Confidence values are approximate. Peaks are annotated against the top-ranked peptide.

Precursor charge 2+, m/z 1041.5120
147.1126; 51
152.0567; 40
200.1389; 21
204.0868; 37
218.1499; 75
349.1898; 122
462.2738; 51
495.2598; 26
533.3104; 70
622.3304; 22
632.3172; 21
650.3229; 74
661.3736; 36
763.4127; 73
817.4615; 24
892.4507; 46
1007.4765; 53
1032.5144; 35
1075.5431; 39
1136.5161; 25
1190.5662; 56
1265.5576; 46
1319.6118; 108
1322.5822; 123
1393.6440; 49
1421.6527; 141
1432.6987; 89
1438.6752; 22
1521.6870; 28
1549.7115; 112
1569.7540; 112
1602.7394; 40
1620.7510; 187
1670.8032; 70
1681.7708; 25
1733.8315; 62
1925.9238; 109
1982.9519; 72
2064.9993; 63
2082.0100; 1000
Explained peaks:
y1 +K: 147.1126
y2 +A: 218.1499
y3 +M: 349.1898
y4 +L: 462.2738
y5 +A: 533.3104
y6 +Q: 661.3736
y8 +GV: 817.4615
y10 +EE: 1075.5431
y11 +D: 1190.5662
y12 +E: 1319.6118
y13 +L: 1432.6987
y14 +H: 1569.7540
y15 +T: 1670.8032
y18 +PSA: 1925.9238
y19 +G: 1982.9519
b7: 650.3229
b8 +L: 763.4127
b9 +E: 892.4507
b10 +D: 1007.4765
b11 +E: 1136.5161
b12 +E: 1265.5576
b13 +G: 1322.5822
b14 +V: 1421.6527
b15 +Q: 1549.7115
b16 +A: 1620.7510
b17 +L: 1733.8315
y2-H2O: 200.1389
b6-H2O: 495.2598
b7-H2O: 632.3172
b16-H2O: 1602.7394
a7: 622.3304
parent-H2O++: 1032.5144
parent: 2082.0100
Peptide candidates:
1. VGPSATHLEDEEGVQALMAK	99%
Mods: none; Theoretical neutral mass: 2081.0099 Da; Mass error: -0.2 ppm; Cleavages seen: 17 of 19

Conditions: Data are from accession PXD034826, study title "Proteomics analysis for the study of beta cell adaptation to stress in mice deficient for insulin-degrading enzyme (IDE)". The biological source of the sample is Mus musculus. Recorded for this sample: strain: NOD; material: pancreatic islets. Proteolysis was carried out with trypsin. Which instrument? timsTOF. Fragments with a clear isotope pattern were recalculated as singly charged ions.